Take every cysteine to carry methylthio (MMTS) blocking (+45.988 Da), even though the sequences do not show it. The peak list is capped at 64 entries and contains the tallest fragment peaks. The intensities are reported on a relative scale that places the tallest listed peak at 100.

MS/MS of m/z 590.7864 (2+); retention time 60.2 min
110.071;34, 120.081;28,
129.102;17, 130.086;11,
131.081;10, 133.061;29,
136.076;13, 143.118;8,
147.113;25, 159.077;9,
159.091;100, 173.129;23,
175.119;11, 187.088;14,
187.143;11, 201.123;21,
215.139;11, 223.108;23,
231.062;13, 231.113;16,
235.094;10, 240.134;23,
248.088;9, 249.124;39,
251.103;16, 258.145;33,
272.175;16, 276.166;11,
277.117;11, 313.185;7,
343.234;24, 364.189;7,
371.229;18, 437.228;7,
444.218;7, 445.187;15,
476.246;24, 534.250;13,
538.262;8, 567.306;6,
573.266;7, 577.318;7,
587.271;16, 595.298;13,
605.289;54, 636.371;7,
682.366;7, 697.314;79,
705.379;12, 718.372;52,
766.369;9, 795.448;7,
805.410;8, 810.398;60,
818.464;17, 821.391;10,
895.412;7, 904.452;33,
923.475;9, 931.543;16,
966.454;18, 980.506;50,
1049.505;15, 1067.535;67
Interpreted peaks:
| m/z | ion |
|---|---|
| 147.113 | y1 +K |
| 476.246 | y4 +SNQ |
| 605.289 | y5 +E |
| 718.372 | y6 +I |
| 904.452 | y7 +W |
| 277.117 | b2 +EF |
| 129.102 | y1-H2O |
| 130.086 | y1-NH3 |
| 258.145 | y2-NH3 |
| 444.218 | y7-NH3++ |
| 445.187 | b3-H2O |
| 249.124 | a2 |
| 120.081 | imm. F |
| 159.091 | imm. W |
Top candidate: EFWIESNQK
Confidence: 99%
Modifications: none | Chemical formula: C54H77N13O17 | Monoisotopic mass: 1179.5560 Da | Explained intensity: 34% | Backbone bonds with an ion: 5 of 8 | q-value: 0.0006 | Source protein: Cytochrome P450 4V2 (Cyp4v2, A2RRT9) | Residues: 487-495 | Taxon: Rattus norvegicus | Order taken from the database: E1-F2, S6-Q8
Looks chimeric with: ISGLIYEETR, 2+, precursor 590.82. Ions: y1 175.119, b2 201.123, y2 276.166, b4 371.229, y4 534.250, y5 697.314, y6 810.398, y8 980.506, y9 1067.535

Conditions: The sample was obtained from Rattus norvegicus. Sample conditions: strain: BXH6 recombinant inbred; material: liver; genotype: wild type. The proteins had been digested by trypsin. MS instrument: Orbitrap Exploris 480 | fragmentation: HCD.